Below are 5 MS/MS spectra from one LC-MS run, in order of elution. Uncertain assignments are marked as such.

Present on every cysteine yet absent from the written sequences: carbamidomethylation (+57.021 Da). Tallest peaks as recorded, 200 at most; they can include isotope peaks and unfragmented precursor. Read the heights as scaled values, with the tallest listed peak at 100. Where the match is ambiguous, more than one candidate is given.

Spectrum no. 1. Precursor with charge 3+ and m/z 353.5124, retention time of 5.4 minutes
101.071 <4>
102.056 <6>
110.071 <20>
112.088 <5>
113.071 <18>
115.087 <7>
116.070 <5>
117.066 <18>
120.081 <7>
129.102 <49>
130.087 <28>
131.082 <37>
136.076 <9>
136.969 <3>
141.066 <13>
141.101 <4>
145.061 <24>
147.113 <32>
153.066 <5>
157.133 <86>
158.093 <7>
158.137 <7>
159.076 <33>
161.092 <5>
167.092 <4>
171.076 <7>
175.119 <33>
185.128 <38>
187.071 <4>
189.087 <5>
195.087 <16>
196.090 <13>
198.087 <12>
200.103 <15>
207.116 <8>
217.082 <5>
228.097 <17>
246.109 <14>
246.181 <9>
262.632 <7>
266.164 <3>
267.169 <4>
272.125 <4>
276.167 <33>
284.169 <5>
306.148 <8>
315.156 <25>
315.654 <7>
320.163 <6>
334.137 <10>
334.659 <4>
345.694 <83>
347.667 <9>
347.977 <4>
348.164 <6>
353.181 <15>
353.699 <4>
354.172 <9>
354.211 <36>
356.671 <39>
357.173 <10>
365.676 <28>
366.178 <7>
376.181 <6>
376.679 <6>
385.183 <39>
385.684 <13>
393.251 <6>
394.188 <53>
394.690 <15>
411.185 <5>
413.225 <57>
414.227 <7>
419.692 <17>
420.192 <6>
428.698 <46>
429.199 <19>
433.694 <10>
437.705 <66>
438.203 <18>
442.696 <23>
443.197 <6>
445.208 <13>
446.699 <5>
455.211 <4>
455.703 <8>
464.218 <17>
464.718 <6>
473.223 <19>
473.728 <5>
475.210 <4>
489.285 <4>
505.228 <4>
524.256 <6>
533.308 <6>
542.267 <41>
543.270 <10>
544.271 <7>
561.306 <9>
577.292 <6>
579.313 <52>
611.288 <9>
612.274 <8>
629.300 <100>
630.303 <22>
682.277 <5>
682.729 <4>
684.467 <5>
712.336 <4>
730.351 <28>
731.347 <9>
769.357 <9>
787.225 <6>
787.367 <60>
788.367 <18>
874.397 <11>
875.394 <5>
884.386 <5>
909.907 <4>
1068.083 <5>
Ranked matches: none found

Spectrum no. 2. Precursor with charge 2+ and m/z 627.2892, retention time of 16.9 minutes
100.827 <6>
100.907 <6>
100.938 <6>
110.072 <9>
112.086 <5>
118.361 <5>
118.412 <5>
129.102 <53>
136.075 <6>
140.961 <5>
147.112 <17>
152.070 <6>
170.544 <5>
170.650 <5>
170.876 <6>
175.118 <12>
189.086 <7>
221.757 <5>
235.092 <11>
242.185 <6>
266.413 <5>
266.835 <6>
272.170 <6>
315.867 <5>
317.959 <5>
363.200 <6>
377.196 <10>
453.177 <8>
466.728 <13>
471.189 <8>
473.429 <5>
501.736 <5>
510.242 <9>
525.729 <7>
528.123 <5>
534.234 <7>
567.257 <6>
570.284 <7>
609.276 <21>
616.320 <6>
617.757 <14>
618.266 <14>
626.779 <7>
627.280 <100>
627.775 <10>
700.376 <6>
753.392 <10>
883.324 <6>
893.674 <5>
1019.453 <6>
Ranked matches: no confident match

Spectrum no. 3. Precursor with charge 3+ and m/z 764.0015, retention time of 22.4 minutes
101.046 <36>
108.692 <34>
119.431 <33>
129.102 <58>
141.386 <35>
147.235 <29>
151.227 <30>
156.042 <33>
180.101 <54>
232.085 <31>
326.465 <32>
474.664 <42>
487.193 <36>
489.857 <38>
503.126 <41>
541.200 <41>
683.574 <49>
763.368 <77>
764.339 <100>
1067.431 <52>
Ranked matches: no reliable match

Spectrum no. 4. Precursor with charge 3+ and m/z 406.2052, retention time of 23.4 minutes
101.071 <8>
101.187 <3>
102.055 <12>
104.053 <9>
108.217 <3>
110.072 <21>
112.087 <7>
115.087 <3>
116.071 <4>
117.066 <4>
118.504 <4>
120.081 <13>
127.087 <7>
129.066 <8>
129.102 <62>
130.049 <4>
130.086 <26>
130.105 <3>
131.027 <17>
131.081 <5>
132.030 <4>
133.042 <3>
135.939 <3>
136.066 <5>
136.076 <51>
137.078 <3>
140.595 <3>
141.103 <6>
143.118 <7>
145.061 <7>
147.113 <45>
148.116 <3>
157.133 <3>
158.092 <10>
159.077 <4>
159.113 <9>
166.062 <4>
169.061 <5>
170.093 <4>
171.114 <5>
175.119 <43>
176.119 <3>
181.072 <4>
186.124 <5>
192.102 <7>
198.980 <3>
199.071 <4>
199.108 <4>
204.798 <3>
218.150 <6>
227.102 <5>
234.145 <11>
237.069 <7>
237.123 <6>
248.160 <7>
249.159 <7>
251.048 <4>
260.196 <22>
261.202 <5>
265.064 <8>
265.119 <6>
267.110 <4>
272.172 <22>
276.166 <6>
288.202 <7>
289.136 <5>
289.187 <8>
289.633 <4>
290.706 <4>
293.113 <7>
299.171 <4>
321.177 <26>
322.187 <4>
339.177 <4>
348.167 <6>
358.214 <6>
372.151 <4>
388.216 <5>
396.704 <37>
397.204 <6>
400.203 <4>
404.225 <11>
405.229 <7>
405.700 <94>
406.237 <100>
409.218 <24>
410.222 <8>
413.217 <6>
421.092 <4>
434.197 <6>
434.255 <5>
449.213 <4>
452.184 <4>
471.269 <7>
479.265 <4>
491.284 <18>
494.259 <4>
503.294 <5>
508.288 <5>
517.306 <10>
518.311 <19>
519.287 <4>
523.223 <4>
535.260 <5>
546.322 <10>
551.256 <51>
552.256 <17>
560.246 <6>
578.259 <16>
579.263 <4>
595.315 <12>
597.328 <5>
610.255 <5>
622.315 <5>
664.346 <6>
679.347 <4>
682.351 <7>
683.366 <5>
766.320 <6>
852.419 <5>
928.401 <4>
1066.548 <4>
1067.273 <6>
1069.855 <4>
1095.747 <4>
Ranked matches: {"QVHTEMGISSK": "98%"}
Matched peaks: 101.071 is a1, 102.055 is immonium E, 104.053 is immonium M, 110.072 is immonium H, 129.102 is y1-H2O, 130.086 is y1-NH3, 130.105 is y1-H2O M+1, 147.113 is y1, 148.116 is y1 M+1, 234.145 is y2, 289.136 is b5-H2O²⁺, 289.633 is b5-NH3²⁺, 321.177 is y3, 348.167 is b3-NH3, 400.203 is p-H2O³⁺, 434.255 is y4, 449.213 is b4-NH3, 491.284 is y5, 578.259 is b5-NH3, 579.263 is b5-NH3 M+1, 622.315 is y6, 766.320 is b7-NH3, 852.419 is y8

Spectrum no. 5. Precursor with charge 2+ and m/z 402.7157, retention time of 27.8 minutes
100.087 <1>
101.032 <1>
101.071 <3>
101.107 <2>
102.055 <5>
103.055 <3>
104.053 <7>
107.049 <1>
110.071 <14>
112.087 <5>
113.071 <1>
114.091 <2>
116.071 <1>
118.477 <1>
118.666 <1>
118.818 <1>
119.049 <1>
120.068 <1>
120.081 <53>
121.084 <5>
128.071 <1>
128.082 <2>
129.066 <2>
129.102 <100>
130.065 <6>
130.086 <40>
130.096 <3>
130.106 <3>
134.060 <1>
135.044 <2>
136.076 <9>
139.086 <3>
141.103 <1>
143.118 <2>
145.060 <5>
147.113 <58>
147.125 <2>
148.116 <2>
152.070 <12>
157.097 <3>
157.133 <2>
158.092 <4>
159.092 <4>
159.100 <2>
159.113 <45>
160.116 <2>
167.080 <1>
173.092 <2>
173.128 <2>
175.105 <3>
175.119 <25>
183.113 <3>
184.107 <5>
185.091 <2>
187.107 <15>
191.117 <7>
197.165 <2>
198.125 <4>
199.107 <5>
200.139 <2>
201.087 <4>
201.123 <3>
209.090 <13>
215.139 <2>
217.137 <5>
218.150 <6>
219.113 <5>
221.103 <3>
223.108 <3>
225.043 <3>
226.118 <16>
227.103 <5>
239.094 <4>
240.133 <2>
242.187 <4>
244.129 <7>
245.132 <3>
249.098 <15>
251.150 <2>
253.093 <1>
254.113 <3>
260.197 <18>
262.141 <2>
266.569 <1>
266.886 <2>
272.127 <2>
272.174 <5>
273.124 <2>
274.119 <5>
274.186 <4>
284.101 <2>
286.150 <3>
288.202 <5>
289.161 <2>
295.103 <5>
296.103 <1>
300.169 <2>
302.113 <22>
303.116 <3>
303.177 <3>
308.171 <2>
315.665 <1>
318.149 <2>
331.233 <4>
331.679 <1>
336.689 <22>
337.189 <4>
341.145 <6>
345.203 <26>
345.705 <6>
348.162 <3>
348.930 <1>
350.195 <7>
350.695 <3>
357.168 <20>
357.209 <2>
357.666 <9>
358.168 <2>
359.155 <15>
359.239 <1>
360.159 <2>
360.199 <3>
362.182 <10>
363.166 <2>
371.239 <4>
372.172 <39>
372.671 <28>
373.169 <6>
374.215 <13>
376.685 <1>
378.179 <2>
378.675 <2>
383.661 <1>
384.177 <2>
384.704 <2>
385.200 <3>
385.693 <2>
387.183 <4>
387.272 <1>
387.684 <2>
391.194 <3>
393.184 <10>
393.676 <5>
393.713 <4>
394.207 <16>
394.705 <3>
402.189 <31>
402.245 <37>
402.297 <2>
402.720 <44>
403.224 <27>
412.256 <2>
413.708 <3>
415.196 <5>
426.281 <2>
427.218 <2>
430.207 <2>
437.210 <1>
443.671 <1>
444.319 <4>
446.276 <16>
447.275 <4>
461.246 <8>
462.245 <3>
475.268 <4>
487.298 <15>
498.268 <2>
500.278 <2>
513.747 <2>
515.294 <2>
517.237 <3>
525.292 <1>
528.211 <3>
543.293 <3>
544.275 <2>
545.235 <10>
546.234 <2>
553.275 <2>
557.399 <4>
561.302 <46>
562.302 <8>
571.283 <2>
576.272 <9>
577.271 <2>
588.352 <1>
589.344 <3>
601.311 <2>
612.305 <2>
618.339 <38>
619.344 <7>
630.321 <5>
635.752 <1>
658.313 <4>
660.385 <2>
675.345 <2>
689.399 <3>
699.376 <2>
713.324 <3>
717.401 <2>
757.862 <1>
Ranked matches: not identified

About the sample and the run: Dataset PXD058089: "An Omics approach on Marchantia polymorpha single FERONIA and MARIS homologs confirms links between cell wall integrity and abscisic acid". Sample source (organism): Marchantia polymorpha. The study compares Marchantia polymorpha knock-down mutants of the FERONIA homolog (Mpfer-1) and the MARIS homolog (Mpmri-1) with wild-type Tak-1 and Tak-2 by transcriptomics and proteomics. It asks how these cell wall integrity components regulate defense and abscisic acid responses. The sample: run type: fraction series; material: thallus with rhizoids; pooled conditions: Tak-1, Tak-2, Mpfer-1, Mpmri-1; extract: strong cation exchange fractionation; fraction: SCX fraction 8. The digesting enzyme was trypsin. The peptide ions were fragmented by HCD; the mass spectrometer was Q Exactive Plus.